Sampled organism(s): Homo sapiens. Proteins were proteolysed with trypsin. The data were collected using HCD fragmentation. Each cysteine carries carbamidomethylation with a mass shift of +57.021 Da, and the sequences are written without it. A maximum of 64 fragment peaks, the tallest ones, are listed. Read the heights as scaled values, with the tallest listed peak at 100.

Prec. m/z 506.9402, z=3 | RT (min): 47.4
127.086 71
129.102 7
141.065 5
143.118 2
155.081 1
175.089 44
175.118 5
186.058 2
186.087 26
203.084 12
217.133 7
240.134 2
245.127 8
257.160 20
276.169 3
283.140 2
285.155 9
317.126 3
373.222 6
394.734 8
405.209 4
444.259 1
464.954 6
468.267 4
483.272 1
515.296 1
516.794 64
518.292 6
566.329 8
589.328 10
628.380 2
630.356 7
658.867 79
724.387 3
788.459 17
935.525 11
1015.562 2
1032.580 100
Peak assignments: y1 +R (175.118); y3 +TE (405.209); y4 +L (518.292); y5 +A (589.328); y7 +KA (788.459); y7++ (394.734); y8 +F (935.525); y8++ (468.267); y9 +P (1032.580); y9++ (516.794); y10++ +V (566.329); y12++ +GA (630.356); y13++ +G (658.867); y14++ +M (724.387); b2 +AM (203.084); b4 +GG (317.126); y9-NH3 (1015.562); a2 (175.089); internal-GGA (186.087); internal-PF-CO (217.133); internal-PF (245.127); internal-FK (276.169); internal-GGAV (285.155); internal-PFK (373.222); internal-PFKA (444.259); internal-PFKAA (515.296); internal-PFKAAL (628.380)
Leading candidate: AMGGAVPFKAALTER
Probability: 99%
PTMs: none
Formula: C67H111N19O19S
Calculated monoisotopic mass: 1517.8024 Da
Cleavages seen: 12 of 14
Protein match: Phosphoserine phosphatase (PSPH, P78330)
Residues: 51-65